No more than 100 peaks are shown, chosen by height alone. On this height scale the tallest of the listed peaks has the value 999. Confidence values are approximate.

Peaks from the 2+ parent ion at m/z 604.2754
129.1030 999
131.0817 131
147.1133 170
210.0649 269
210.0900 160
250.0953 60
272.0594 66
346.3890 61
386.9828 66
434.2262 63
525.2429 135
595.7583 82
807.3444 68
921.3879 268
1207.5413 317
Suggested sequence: SAKNEDEESAK (firm, 99%)
PTMs: none | Chemical formula: C47H78N14O23 | Precursor error: -0.1 ppm | Explained intensity: 77% | Bonds covered: 5 of 10 | Organism: Bacillus subtilis | Observed mass: 1206.536 Da | Order taken from the database: S1-A2, E5-E7, E8-A10
Annotated peaks:
* 129.1030 = y1-H2O
* 1207.5413 = prec
* 921.3879 = y8
* 147.1133 = y1
* 525.2429 = y9^2
* 131.0817 = a2
* 595.7583 = prec-NH3^2
* 807.3444 = y7
* 434.2262 = y4

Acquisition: The sample derives from Bacillus subtilis subsp. subtilis str. 168. Sample details: strain: 168. Digestion was done with trypsin. Instrument for these spectra: Q Exactive.